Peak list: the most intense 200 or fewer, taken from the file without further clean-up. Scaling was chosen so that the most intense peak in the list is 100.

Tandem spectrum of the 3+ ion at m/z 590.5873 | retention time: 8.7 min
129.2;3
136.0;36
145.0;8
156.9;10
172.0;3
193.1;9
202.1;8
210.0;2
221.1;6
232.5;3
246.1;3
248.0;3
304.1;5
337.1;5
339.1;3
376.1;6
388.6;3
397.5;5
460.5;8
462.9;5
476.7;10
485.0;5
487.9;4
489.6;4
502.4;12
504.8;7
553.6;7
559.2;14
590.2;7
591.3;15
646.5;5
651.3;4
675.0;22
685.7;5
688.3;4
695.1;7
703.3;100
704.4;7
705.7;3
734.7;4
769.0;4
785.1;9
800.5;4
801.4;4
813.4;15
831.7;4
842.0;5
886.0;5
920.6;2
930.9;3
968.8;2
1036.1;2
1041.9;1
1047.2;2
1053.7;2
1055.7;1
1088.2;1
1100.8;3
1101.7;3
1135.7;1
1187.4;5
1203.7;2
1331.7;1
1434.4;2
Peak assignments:
- y_4+, 376.1
- y_10++, 559.2
- y_12++, 646.5
- y_13++, 675.0
- y_14++, 703.3
- y_15++, 785.1
- y_16++, 813.4
- y_17++, 842.0
- b_2+, 145.0
- b_3+, 202.1
- y_1-H2O+, 156.9
- y_11-NH3+, 1187.4
- a_4+, 337.1
- imm(Y), 136.0
Potential peptides: {"SGGYGGSSGSRDYYGSGR": 0.99}
Theoretical neutral mass: 1768.7401 Da
Precursor error: -0.0 ppm
Intensity explained: 53%
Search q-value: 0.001
From protein: Cold-inducible RNA-binding protein A (cirbp-a, O93235)
Residues: 125-142
Stretches of unproven order: G9-Y14, G15-R18

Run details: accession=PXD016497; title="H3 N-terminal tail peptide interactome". Species of origin: Xenopus laevis. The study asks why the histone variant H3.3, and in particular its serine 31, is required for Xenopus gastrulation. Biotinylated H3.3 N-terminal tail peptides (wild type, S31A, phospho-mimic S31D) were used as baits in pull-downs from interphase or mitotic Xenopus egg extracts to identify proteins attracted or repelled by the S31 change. Sample conditions: material: egg extract; extract: biotinylated H3.3 N-terminal tail peptide pull-down, streptavidin beads. Protein cleavage by trypsin. These are HCD spectra acquired on Orbitrap Fusion. Low-resolution MS/MS; allow 0.5 m/z on fragment masses.